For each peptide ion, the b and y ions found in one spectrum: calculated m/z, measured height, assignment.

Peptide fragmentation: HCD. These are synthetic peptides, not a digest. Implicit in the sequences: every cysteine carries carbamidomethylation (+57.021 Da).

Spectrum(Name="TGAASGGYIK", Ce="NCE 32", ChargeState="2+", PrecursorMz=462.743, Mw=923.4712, mz_values=[147.113, 159.076, 230.114, 260.197, 301.151, 423.260, 480.282, 537.303, 624.335, 695.372, 766.409, 778.373, 823.431], intensity_values=[150, 999, 539, 170, 40, 60, 60, 290, 749, 749, 420, 20, 370], ann=["y1", "b2", "b3", "y2", "b4", "y3", "y4", "y5", "y6", "y7", "y8", "b9", "y9"])

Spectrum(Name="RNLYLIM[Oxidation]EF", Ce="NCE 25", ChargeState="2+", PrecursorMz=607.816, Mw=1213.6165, mz_values=[166.086, 295.129, 330.695, 384.235, 387.237, 442.164, 460.755, 525.276, 547.299, 555.248, 660.383, 668.332, 773.467, 831.396, 920.502, 1049.545], intensity_values=[210, 110, 30, 50, 110, 340, 240, 50, 160, 80, 480, 30, 999, 10, 589, 200], ann=["y1", "y2", "b5^2", "b3", "b6^2", "y3", "b7^2", "b8^2", "b4", "y4", "b5", "y5", "b6", "y6", "b7", "b8"])

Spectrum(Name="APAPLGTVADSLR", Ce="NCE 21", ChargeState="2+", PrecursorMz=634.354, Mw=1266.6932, mz_values=[169.097, 175.119, 240.134, 337.187, 375.235, 450.271, 490.262, 507.293, 514.790, 550.309, 561.299, 598.835, 608.340, 660.367, 707.409, 761.415, 778.446, 818.437, 893.473, 931.521, 1028.573, 1093.589, 1099.611], intensity_values=[170, 40, 330, 30, 150, 80, 20, 40, 999, 420, 60, 210, 30, 40, 20, 50, 10, 150, 90, 50, 430, 20, 150], ann=["b2", "y1", "b3", "b4", "y3", "b5", "y4", "b6", "y10^2", "y11^2", "y5", "y12^2", "b7", "y6", "b8", "y7", "b9", "y8", "b10", "y9", "y10", "b12", "y11"])

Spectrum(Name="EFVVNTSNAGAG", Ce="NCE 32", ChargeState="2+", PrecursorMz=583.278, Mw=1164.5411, mz_values=[147.076, 204.098, 275.135, 277.118, 376.187, 389.178, 475.255, 589.298, 690.346, 891.421, 962.458], intensity_values=[999, 310, 140, 949, 579, 80, 220, 170, 130, 150, 180], ann=["y2", "y3", "y4", "b2", "b3", "y5", "b4", "b5", "b6", "b8", "b9"])

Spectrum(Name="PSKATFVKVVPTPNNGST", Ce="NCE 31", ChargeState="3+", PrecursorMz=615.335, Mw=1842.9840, mz_values=[120.066, 157.097, 185.092, 207.098, 264.119, 313.187, 378.162, 384.224, 430.255, 479.790, 485.272, 529.324, 577.850, 589.258, 628.374, 632.340, 690.305, 731.409, 733.922, 787.358, 790.943, 819.454, 830.457, 859.504, 862.970, 958.572, 1057.641, 1154.693, 1255.741], intensity_values=[719, 100, 140, 260, 20, 220, 20, 150, 190, 659, 80, 999, 70, 310, 589, 100, 40, 400, 220, 180, 100, 160, 40, 90, 110, 90, 190, 20, 50], ann=["y1", "b3^2", "b2", "y2", "y3", "b3", "y4", "b4", "b8^2", "b9^2", "b5", "b10^2", "b11^2", "y6", "b12^2", "b6", "y7", "b7", "b14^2", "y8", "b15^2", "b16^2", "y16^2", "b8", "b17^2", "b9", "b10", "b11", "b12"])

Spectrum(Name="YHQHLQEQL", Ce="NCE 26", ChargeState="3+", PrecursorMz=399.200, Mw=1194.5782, mz_values=[132.102, 260.160, 283.627, 301.130, 340.169, 384.206, 404.198, 429.188, 468.720, 532.749, 566.247, 679.331, 807.390, 936.432], intensity_values=[430, 20, 30, 320, 80, 40, 999, 90, 839, 300, 210, 280, 90, 120], ann=["y1", "y2", "b4^2", "b2", "b5^2", "y6^2", "b6^2", "b3", "b7^2", "b8^2", "b4", "b5", "b6", "b7"])

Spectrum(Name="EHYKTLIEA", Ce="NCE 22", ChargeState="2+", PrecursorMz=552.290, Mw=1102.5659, mz_values=[219.098, 267.109, 332.182, 430.172, 443.245, 445.266, 487.769, 507.766, 546.313, 558.267, 659.315, 674.408, 772.399, 837.472, 885.483, 1014.525], intensity_values=[360, 480, 130, 110, 170, 10, 220, 999, 40, 30, 30, 170, 130, 609, 500, 40], ann=["y2", "b2", "y3", "b3", "b7^2", "y4", "y8^2", "b8^2", "y5", "b4", "b5", "y6", "b6", "y7", "b7", "b8"])

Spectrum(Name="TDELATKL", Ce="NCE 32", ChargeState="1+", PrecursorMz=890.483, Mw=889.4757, mz_values=[217.082, 260.197, 346.124, 361.245, 432.282, 459.209, 530.246, 545.366, 631.293, 674.408, 759.388], intensity_values=[340, 460, 999, 420, 280, 400, 320, 120, 170, 130, 40], ann=["b2", "y2", "b3", "y3", "y4", "b4", "b5", "y5", "b6", "y6", "b7"])

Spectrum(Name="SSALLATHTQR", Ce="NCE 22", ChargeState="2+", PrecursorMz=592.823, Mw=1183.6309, mz_values=[175.071, 175.119, 246.108, 303.178, 357.188, 359.193, 404.225, 413.730, 470.272, 472.277, 505.791, 541.284, 543.314, 549.307, 642.332, 644.361, 713.369, 781.420, 826.453, 882.468, 939.537], intensity_values=[10, 80, 260, 60, 10, 410, 180, 160, 220, 300, 330, 280, 130, 50, 569, 70, 999, 90, 549, 40, 90], ann=["b2", "y1", "b3", "y2", "y6^2", "b4", "y3", "y7^2", "y8^2", "b5", "y9^2", "y4", "b6", "y10^2", "y5", "b7", "y6", "b8", "y7", "b9", "y8"])

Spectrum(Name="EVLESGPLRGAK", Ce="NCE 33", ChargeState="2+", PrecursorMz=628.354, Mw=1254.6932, mz_values=[147.113, 218.150, 229.118, 275.171, 321.208, 342.202, 349.719, 393.235, 431.272, 457.756, 471.245, 514.298, 544.357, 563.833, 641.409, 698.431, 785.463, 914.505, 981.536, 1027.589, 1109.595], intensity_values=[90, 20, 719, 70, 10, 160, 20, 170, 60, 150, 50, 559, 10, 90, 240, 470, 999, 619, 20, 440, 50], ann=["y1", "y2", "b2", "y3", "y6^2", "b3", "y7^2", "y8^2", "y4", "y9^2", "b4", "y10^2", "y5", "y11^2", "y6", "y7", "y8", "y9", "b9", "y10", "b11"])

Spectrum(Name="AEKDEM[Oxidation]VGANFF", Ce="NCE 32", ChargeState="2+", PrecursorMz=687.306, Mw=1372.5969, mz_values=[166.086, 201.087, 313.155, 329.182, 360.647, 410.181, 427.198, 438.692, 444.209, 474.211, 531.232, 555.256, 573.251, 604.766, 654.325, 720.287, 801.360, 819.355, 876.377, 947.414, 1045.430, 1061.457, 1173.525, 1208.525], intensity_values=[789, 280, 999, 50, 130, 210, 80, 190, 370, 70, 90, 170, 350, 210, 40, 549, 80, 559, 270, 350, 50, 769, 50, 60], ann=["y1", "b2", "y2", "b3", "b6^2", "b7^2", "y3", "b8^2", "b4", "b9^2", "b10^2", "y5", "b5", "b11^2", "y6", "b6", "y7", "b7", "b8", "b9", "y9", "b10", "y10", "b11"])

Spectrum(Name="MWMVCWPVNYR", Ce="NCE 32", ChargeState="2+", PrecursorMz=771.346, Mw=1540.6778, mz_values=[175.119, 318.127, 338.182, 449.168, 452.225, 548.236, 551.294, 648.346, 708.267, 834.426, 994.456, 1093.525, 1224.565, 1410.645], intensity_values=[80, 999, 50, 280, 70, 40, 30, 619, 10, 370, 689, 420, 380, 20], ann=["y1", "b2", "y2", "b3", "y3", "b4", "y4", "y5", "b5", "y6", "y7", "y8", "y9", "y10"])

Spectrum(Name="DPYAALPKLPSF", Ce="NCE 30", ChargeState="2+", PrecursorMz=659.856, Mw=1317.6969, mz_values=[166.086, 213.087, 253.118, 350.171, 376.150, 447.187, 463.255, 518.225, 591.350, 602.342, 631.309, 688.403, 801.487, 856.456, 872.524, 943.561, 969.540, 1106.625, 1153.625], intensity_values=[80, 350, 80, 729, 609, 549, 210, 649, 50, 20, 360, 999, 240, 20, 250, 180, 180, 90, 30], ann=["y1", "b2", "y2", "y3", "b3", "b4", "y4", "b5", "y5", "y11^2", "b6", "y6", "y7", "b8", "y8", "y9", "b9", "y10", "b11"])

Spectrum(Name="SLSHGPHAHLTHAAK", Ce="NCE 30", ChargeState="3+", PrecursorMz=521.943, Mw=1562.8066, mz_values=[147.113, 201.123, 218.150, 288.155, 289.187, 358.677, 389.222, 394.196, 424.741, 425.214, 462.725, 482.236, 493.270, 519.267, 527.294, 541.796, 569.791, 570.307, 638.321, 638.837, 640.378, 673.839, 682.353, 709.358, 716.347, 777.437, 787.385, 848.474, 924.443, 1082.585, 1138.575, 1139.607], intensity_values=[150, 250, 130, 30, 90, 80, 180, 40, 120, 40, 100, 50, 150, 50, 140, 110, 30, 509, 120, 370, 170, 220, 999, 130, 70, 120, 80, 50, 20, 10, 10, 50], ann=["y1", "b2", "y2", "b3", "y3", "b7^2", "y7^2", "b8^2", "y8^2", "b4", "b9^2", "b5", "y9^2", "b10^2", "y5", "y10^2", "b11^2", "y11^2", "b12^2", "y12^2", "y6", "b13^2", "y13^2", "b14^2", "b7", "y7", "b8", "y8", "b9", "y10", "b11", "y11"])